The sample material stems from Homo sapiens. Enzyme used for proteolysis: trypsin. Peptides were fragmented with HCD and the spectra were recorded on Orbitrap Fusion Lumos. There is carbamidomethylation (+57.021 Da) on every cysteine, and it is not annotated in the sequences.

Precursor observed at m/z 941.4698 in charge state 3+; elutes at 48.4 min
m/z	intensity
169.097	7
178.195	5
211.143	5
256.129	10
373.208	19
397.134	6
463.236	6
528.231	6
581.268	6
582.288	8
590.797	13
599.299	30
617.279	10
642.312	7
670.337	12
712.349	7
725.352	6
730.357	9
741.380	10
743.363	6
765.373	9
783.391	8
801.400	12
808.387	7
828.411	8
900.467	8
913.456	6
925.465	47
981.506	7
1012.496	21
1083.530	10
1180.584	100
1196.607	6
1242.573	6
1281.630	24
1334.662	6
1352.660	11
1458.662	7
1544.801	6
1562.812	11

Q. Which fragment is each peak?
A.
PA internal: 169.097
PL internal: 211.143
PAS internal: 256.129
y3: 373.208
y9++: 463.236
b5-H2O: 528.231
y12++: 590.797
y5: 599.299
b6: 617.279
y6: 670.337
b7-H2O: 712.349
b7: 730.357
y7: 741.380
b8-H2O: 783.391
b8: 801.400
y8: 828.411
b9: 900.467
y9: 925.465
y10: 1012.496
y11: 1083.530
y12: 1180.584
b13-H2O: 1242.573
y13: 1281.630
y14-H2O: 1334.662
y14: 1352.660
y16-H2O: 1544.801
y16: 1562.812

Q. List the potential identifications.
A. EDSTLALAVGSESPLATPASPSAAPEPEK (very high, 99%)

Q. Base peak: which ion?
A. Ion: y12. m/z: 1180.584. Corresponds to the last 12 residues (PASPSAAPEPEK), charge 1+.

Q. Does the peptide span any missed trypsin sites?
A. No missed sites.